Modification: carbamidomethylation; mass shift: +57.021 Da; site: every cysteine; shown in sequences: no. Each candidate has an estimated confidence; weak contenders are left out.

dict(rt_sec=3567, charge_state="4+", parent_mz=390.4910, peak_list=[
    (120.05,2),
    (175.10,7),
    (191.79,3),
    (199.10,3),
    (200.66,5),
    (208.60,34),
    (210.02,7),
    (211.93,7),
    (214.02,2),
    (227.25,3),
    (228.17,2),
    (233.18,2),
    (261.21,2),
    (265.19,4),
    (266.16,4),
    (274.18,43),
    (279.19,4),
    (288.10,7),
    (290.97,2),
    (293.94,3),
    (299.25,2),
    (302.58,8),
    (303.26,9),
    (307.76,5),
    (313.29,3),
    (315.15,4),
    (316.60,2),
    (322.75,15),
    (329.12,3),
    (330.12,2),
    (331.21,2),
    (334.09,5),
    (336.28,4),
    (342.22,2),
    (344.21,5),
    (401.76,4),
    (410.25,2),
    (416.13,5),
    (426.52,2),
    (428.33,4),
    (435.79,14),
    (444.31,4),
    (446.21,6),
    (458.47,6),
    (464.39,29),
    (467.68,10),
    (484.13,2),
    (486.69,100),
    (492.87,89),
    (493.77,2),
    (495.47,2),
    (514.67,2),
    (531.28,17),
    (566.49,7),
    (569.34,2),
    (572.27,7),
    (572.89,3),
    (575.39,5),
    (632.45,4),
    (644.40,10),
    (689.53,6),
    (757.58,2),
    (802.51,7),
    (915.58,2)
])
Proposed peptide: TGRIFGGLILDIKR
Reliability: low, 50%
Could also be: TGRLFGGLILDIKR (low, 50%)
Leucine and isoleucine cannot be told apart here.
Measured neutral mass: 1557.935 Da
Peak assignments (top candidate):
120.05,imm F
175.10,y1
208.60,y3 2+
303.26,y2
315.15,b3
322.75,y5 2+
401.76,b8 2+
428.33,b4
435.79,y7 2+
458.47,b9 2+
464.39,y8 2+
467.68,y12 3+
486.69,y13 3+
492.87,y9 2+
531.28,y4
566.49,y10 2+
575.39,b5
632.45,b6
644.40,y5
689.53,b7
802.51,b8
915.58,b9

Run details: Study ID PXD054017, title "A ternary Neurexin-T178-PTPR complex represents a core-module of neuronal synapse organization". Species listed for the study: Mus musculus and Rattus norvegicus. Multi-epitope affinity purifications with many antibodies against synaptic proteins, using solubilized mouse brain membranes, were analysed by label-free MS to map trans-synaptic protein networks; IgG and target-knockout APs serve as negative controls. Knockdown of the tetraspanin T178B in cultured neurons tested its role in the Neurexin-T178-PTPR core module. Sample conditions: material: brain membrane fraction; treatment: affinity purification with anti-TAFA2; method: Orbitrap Elite, CID top10. Enzymatic digestion was performed using trypsin. Fragmentation was carried out by CID. Fragment masses are of low resolution, good to about 0.5 m/z.